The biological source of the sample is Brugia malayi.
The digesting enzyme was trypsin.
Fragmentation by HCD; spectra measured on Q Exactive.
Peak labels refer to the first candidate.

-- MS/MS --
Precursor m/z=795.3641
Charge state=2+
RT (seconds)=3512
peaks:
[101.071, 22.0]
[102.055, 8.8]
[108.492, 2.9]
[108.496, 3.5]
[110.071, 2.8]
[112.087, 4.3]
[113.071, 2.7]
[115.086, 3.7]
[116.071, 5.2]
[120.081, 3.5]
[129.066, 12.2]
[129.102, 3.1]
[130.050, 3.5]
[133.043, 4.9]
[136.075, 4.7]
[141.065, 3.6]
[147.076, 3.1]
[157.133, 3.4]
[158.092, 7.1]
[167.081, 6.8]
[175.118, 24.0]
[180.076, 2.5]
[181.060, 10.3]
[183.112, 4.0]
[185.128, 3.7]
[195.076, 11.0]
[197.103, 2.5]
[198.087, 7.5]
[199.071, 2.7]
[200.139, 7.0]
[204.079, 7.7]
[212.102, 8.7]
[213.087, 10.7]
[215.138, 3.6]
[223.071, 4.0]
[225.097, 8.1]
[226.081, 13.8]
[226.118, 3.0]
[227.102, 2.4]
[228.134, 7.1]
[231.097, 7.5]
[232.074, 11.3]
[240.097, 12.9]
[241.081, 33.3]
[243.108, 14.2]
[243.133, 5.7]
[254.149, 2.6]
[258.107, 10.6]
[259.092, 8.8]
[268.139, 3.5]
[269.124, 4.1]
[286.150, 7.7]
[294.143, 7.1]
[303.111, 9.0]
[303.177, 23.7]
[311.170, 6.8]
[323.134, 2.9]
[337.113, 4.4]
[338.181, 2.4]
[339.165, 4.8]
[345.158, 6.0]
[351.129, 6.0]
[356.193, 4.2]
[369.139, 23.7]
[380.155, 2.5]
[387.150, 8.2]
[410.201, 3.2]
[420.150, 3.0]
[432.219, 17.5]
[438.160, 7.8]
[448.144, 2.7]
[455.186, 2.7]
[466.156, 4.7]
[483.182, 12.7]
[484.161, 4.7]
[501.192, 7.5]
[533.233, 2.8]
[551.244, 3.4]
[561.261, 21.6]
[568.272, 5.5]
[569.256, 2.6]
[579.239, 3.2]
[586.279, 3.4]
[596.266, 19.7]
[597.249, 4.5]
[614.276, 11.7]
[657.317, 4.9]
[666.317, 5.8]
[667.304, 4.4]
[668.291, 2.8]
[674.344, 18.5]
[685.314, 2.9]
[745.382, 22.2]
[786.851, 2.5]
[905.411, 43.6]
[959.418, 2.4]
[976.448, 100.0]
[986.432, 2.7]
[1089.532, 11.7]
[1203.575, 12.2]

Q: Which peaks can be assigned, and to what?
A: [(101.071, "Imm-Q"), (102.055, "a1"), (112.087, "Imm-R-NH3"), (133.043, "Imm-C(cam)"), (157.133, "internal-IA-CO"), (158.092, "y1-NH3"), (175.118, "y1"), (185.128, "internal-IA"), (200.139, "internal-NI-CO"), (204.079, "internal-AC(cam)-CO"), (215.138, "internal-LE-CO"), (228.134, "internal-NI"), (231.097, "a2"), (232.074, "internal-AC(cam)"), (240.097, "internal-EQ-H2O"), (241.081, "b2-H2O"), (243.108, "internal-QN"), (243.133, "internal-LE"), (258.107, "internal-EQ"), (259.092, "b2"), (286.150, "y2-NH3"), (303.111, "internal-AC(cam)A"), (303.177, "y2"), (345.158, "internal-IAC(cam)"), (356.193, "internal-QNI"), (369.139, "b3-H2O"), (387.150, "b3"), (432.219, "y3"), (483.182, "b4-H2O"), (484.161, "b4-NH3"), (501.192, "b4"), (561.261, "y4"), (586.279, "a5"), (596.266, "b5-H2O"), (597.249, "b5-NH3"), (614.276, "b5"), (657.317, "y5-NH3"), (666.317, "y11++"), (667.304, "b6-H2O"), (668.291, "b6-NH3"), (674.344, "y5"), (685.314, "b6"), (745.382, "y6"), (786.851, "prec-NH3++"), (905.411, "y7"), (959.418, "y8-NH3"), (976.448, "y8"), (1089.532, "y9"), (1203.575, "y10")]

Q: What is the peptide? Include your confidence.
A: EEQNIAC(cam)ALEEQR [high, 99%]

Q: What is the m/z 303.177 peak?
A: Identity of m/z 303.177: y2 - the last 2 residues (QR), charge 1+.